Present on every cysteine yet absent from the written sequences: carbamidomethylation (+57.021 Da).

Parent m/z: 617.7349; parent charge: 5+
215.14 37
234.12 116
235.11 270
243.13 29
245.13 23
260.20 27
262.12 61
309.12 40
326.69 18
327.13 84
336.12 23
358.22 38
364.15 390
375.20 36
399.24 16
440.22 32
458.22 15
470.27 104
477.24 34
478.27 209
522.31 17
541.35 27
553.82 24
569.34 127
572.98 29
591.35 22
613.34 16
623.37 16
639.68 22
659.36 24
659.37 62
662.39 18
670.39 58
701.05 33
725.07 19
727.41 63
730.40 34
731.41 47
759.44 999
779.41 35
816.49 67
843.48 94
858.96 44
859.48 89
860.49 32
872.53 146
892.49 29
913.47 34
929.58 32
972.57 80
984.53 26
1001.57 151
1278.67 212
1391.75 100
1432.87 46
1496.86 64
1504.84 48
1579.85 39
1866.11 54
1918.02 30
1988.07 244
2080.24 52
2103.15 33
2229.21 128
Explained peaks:
260.20 → y2 +LK
1579.85 → y14
858.96 → y15(2+) +H
572.98 → y15(3+)
639.68 → y17(3+) +SL
1988.07 → y18 +A
701.05 → y19(3+) +I
2229.21 → y21 +GA
399.24 → b3 +RIE
470.27 → b4 +A
569.34 → b5 +V
670.39 → b6 +T
727.41 → b7 +G
913.47 → b9 +EG
326.69 → b6-H2O(2+)
541.35 → a5
Suggested sequence: RIEAVTGEGAIASLHAQSDQLHDIAQLLK
Confidence: 90%
Competing matches: none found
Molecular formula: C133H222N40O44; Calculated monoisotopic mass: 3083.6364 Da; Mass error: +0.6 ppm; Bond coverage: 13 of 28; Organism: Enterobacter cloacae; Measured neutral mass: 3083.638 Da

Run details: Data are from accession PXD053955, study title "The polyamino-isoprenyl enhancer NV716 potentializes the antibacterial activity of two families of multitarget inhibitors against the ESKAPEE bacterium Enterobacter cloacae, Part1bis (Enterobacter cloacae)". The material is from Enterobacter cloacae. Experimental condition: strain: ATCC 23355; material: cell lysate; extract: streptavidin enrichment of click-labelled proteins. Cleaved with trypsin. Spectrometer: Q Exactive Plus. Processing: isotope clusters collapsed and converted to charge 1; other peaks left as measured.